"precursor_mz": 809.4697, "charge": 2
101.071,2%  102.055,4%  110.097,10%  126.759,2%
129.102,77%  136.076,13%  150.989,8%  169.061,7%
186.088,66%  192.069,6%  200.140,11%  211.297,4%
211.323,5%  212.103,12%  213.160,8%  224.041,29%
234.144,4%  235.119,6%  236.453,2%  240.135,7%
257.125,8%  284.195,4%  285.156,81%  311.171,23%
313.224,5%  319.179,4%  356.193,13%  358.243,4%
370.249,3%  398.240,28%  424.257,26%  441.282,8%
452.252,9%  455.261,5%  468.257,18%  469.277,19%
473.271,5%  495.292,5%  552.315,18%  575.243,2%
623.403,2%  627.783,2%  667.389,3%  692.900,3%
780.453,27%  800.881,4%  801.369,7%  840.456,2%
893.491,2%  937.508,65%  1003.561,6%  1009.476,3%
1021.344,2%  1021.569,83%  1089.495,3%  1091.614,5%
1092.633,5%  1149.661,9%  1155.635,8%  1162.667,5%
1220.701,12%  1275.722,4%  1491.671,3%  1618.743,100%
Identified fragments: -
Peptide call: no reliable match
Precursor neutral mass: 1616.925 Da

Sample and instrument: Sample from Bacillus subtilis subsp. subtilis str. 168. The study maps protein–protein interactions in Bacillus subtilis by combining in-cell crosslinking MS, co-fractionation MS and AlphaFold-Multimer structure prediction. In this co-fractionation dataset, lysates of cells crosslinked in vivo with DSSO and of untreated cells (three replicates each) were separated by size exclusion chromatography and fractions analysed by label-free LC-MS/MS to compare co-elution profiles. Sample details: strain: 168. Digested with trypsin. Spectra from Q Exactive.